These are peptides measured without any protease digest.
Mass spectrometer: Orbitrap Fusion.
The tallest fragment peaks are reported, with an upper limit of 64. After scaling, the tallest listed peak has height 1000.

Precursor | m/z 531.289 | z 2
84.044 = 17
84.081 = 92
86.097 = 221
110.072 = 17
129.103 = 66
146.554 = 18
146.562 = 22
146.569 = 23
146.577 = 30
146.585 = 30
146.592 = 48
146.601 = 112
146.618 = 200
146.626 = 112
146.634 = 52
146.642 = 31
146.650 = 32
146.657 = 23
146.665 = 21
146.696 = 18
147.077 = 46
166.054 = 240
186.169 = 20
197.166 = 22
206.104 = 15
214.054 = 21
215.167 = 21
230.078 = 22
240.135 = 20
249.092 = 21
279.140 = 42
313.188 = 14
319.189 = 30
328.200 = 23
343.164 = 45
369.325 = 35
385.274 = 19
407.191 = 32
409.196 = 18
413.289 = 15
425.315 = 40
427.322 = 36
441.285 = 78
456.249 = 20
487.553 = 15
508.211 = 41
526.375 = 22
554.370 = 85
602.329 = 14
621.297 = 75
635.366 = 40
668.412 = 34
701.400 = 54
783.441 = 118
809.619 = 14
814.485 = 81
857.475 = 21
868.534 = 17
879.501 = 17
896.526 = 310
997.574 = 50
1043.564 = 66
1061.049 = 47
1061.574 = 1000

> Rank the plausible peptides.
KQAIINDLM[+15.9949]
How sure: 0.99

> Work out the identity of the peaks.
y1 at 166.05, y2 at 279.14, y4 at 508.21, y5 at 621.30, b3 at 328.20, b4 at 441.29, b5 at 554.37, b6 at 668.41, b7 at 783.44, b8 at 896.53, b2-NH3 at 240.14, b8-NH3 at 879.50, a4 at 413.29, a5 at 526.38, a8 at 868.53, precursor at 1061.57, internal-QAI at 313.19, internal-IND at 343.16, internal-IIND at 456.25, imm(Q-NH3) at 84.04, imm(K-NH3) at 84.08, imm(L/I) at 86.10

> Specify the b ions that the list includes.
b3, b4, b5, b6, b7 and b8.

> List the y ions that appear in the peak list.
y1, y2, y4 and y5.

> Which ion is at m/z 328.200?
The peak at m/z 328.200 is assigned to b3, which represents the first 3 residues (KQA), charge 1+.

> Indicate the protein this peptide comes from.
Nuclear receptor coactivator 2 (NCOA2, Q15596), residues 836 to 844.